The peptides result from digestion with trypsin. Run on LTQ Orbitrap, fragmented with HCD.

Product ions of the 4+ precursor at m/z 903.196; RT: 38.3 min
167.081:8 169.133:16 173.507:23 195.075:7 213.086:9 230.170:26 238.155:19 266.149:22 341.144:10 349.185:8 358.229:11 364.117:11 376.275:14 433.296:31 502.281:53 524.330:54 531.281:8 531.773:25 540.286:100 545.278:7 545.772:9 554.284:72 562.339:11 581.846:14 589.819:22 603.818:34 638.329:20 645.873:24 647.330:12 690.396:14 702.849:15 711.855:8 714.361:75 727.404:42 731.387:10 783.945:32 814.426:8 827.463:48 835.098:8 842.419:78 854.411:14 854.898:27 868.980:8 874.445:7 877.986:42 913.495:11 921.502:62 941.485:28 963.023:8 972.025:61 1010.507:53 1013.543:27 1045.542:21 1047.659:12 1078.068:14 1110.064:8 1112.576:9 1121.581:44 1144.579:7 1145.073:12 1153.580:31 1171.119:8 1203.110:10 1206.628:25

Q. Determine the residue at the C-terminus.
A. Lysine, K.

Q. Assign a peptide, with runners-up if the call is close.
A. {"[TMT6plex]-QGSPDQVS[Phospho]PVSEM[Oxidation]TSTSLYQDK[TMT6plex]QEGK[TMT6plex]": 0.99}

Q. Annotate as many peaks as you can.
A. 376.275 -> y1 | 433.296 -> y2 | 562.339 -> y3 | 690.396 -> y4 | 1047.659 -> y5 | 524.330 -> y5^2 | 581.846 -> y6^2 | 645.873 -> y7^2 | 727.404 -> y8^2 | 783.945 -> y9^2 | 827.463 -> y10^2 | 877.986 -> y11^2 | 921.502 -> y12^2 | 972.025 -> y13^2 | 1045.542 -> y14^2 | 1110.064 -> y15^2 | 1153.580 -> y16^2 | 1203.110 -> y17^2 | 358.229 -> b1 | 502.281 -> b3 | 714.361 -> b5 | 842.419 -> b6 | 941.485 -> b7 | 868.980 -> y11-18^2 | 963.023 -> y13-18^2 | 1013.543 -> y14-64^2 | 1078.068 -> y15-64^2 | 1121.581 -> y16-64^2 | 1144.579 -> y16-18^2 | 1145.073 -> y16-17^2 | 1171.119 -> y17-64^2 | 1010.507 -> b8-98 | 1206.628 -> b10-98 | 814.426 -> a6 | 913.495 -> a7 | 213.086 -> internal PD | 341.144 -> internal PDQ | 364.117 -> internal SEM[Oxidation] | 230.170 -> cleaved tag

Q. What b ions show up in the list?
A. b1, b3, b5, b6 and b7.